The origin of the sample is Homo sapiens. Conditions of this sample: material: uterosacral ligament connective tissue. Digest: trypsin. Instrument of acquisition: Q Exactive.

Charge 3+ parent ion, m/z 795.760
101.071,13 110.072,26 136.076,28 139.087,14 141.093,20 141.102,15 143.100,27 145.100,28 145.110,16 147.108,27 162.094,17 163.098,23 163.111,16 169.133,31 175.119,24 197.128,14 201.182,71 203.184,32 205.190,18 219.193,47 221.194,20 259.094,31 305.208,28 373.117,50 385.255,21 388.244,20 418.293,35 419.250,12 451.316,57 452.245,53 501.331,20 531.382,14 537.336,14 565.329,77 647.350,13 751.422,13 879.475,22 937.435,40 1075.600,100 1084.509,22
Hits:
1) [+304.2054]-M[+15.9949]IPC[+57.0215]DFLIPVQTQHPIR (prob. 0.99)
Modified residues: an iTRAQ 8-plex tag on the N-terminus, oxidation on M1 and carbamidomethylation on C4
Molecular formula: C100[13C]7H173N28[15N]O28S2
Explained intensity: 42%
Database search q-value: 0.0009
Source protein: Glucose-6-phosphate isomerase (GPI, P06744)
Peaks accounted for: y9+ at 1075.600, b2+ at 565.329, b1+ at 452.245, int. PC[+57.0215]D at 373.117, b5+ at 937.435, H immonium at 110.072, y1+ at 175.119, b6+ at 1084.509, y7+ at 879.475, y3+ at 385.255, b2-CH4SO+ at 501.331, a2+ at 537.336, y6+ at 751.422, Q immonium at 101.071